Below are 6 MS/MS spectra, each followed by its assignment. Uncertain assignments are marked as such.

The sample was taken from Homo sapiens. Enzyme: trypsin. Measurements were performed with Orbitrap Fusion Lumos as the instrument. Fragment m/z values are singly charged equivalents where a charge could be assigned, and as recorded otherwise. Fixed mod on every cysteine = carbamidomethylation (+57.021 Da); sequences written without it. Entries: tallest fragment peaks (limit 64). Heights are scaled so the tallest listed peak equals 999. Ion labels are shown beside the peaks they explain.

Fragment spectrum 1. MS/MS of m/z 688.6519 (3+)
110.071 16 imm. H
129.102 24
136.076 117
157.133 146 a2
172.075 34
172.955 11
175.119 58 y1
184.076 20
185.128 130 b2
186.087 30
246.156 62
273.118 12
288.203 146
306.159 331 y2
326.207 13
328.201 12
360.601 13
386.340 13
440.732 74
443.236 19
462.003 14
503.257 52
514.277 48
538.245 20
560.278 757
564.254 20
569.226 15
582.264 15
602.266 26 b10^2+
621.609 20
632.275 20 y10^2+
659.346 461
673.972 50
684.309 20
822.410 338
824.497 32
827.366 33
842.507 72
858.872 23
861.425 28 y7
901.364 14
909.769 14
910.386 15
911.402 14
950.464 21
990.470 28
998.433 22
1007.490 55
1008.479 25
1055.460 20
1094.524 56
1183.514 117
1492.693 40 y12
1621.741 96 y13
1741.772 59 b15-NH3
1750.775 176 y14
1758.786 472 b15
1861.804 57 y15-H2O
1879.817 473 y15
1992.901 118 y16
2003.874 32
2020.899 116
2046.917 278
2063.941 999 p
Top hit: ALEEETKNHEAQIQDMR + a sodium ion in place of a proton (+21.982 Da) (site open)
How sure: fairly confident
Species: Homo sapiens

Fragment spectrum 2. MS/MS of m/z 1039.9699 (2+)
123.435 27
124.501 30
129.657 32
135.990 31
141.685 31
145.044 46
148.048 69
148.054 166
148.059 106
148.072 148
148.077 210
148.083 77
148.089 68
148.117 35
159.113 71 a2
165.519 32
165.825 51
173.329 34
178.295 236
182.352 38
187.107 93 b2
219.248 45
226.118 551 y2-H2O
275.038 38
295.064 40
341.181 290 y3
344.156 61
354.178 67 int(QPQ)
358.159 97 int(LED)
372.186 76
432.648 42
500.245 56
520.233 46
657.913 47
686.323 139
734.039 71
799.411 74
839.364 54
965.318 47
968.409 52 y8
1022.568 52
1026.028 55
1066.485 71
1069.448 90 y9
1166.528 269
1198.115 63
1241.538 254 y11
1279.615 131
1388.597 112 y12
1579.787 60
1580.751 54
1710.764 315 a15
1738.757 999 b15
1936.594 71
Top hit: SVLEDFFTATEGQYQPQP with a sodium ion in place of a proton (+21.982 Da) (unlocalised)
How sure: tentative

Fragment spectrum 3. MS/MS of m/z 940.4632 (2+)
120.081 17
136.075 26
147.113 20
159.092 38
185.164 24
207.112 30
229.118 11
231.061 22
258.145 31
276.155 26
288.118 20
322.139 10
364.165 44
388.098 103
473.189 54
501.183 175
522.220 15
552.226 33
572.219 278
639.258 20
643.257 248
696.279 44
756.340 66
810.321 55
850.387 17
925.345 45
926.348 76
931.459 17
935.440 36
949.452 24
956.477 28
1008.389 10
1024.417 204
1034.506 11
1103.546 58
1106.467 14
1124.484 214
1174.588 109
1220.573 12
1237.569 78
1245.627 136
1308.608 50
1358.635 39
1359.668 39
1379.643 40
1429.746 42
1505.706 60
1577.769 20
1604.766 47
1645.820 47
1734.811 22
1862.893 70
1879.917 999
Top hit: unidentified

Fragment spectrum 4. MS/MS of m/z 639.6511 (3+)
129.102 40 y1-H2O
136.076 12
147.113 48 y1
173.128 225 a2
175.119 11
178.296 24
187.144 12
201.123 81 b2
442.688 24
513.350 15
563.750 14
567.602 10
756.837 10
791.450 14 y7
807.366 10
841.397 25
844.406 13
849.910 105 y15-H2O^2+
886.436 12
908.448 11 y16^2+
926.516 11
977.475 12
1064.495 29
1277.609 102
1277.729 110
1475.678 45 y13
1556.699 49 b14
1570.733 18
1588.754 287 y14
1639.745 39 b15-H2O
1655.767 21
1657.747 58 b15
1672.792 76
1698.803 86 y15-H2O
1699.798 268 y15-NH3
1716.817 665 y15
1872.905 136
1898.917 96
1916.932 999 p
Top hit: TVQLTSSELESTLETLK + a calcium ion in place of two protons (+37.947 Da) (site open)
How sure: fairly confident
Species: Homo sapiens

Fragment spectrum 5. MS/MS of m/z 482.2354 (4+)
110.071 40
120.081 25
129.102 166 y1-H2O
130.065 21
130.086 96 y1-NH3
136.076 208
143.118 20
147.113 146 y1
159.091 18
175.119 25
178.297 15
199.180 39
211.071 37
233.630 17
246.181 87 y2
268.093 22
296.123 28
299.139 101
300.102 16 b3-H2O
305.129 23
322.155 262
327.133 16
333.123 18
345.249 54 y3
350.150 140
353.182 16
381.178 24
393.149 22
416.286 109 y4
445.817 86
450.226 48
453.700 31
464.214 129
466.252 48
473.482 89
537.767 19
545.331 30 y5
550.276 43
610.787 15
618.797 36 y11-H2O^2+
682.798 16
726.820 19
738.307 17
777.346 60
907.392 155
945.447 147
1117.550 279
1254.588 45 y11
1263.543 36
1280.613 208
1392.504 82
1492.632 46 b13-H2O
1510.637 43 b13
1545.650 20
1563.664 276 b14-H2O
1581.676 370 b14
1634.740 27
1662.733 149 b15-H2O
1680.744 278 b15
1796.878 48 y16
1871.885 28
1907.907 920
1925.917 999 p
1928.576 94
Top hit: EGMQLISEKPETEAVVK, carrying a calcium ion in place of two protons (+37.947 Da) at an undetermined site
How sure: tentative

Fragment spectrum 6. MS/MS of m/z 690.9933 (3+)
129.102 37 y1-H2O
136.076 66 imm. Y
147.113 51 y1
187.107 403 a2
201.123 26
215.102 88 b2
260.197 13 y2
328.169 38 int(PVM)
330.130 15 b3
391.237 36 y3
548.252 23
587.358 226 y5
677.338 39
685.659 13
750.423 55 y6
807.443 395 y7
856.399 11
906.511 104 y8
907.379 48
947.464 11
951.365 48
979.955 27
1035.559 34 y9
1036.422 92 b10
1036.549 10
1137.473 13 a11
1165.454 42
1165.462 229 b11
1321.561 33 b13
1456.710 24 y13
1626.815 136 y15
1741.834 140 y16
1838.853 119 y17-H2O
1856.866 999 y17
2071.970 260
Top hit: DVDDGLQAAEEVGYPVMIK and a sodium ion in place of a proton (+21.982 Da), position not fixed by the fragments
How sure: fairly confident
Species: Homo sapiens